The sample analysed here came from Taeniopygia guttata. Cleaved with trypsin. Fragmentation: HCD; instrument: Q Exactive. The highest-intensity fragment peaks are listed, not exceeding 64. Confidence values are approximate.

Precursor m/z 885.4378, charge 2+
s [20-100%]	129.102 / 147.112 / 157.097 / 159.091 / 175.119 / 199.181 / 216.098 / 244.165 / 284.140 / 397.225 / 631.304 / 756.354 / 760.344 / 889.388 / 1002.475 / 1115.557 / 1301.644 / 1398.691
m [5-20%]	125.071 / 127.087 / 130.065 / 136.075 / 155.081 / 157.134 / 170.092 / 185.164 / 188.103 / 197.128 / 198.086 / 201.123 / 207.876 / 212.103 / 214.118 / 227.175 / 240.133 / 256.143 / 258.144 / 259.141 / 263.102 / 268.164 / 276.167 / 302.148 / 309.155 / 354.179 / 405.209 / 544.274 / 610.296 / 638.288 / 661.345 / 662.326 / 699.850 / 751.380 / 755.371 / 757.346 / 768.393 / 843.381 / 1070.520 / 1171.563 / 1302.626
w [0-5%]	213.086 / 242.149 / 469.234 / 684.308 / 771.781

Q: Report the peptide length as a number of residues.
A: The peptide has 15 residues.

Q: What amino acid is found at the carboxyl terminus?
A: Arginine [R].

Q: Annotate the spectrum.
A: 175.119 (y1 +R), 276.167 (y2 +T), 405.209 (y3 +E), 631.304 (y5 +PE), 760.344 (y6 +E), 889.388 (y7 +E), 1002.475 (y8 +L), 1115.557 (y9 +L), 1301.644 (y10 +W), 1398.691 (y11 +P), 699.850 (y11++), 157.097 (b2 +GV), 258.144 (b3 +T), 259.141 (y2-NH3), 240.133 (b3-H2O), 354.179 (b4-H2O), 638.288 (b6-NH3), 751.380 (b7-NH3), 129.102 (a2), 188.103 (int(TN-CO)), 198.086 (int(TN-H2O)), 199.181 (int(LL-CO)), 201.123 (int(VT)), 212.103 (int(NP)), 216.098 (int(TN)), 227.175 (int(LL)), 256.143 (int(PW-CO)), 284.140 (int(PW)), 397.225 (int(PWL)), 768.393 (int(PWLLEE)), 159.091 (Imm-W)

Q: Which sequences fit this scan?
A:
- GVTNPWLLEEPEETR - firm

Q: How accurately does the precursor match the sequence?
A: Calculated m/z 885.4389 implies an error of -1.2 ppm.

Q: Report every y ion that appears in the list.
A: y1, y2, y3, y5, y6, y7, y8, y9, y10 and y11.

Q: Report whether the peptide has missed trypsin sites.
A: Missed cleavages: none.

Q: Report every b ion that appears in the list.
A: b2 and b3.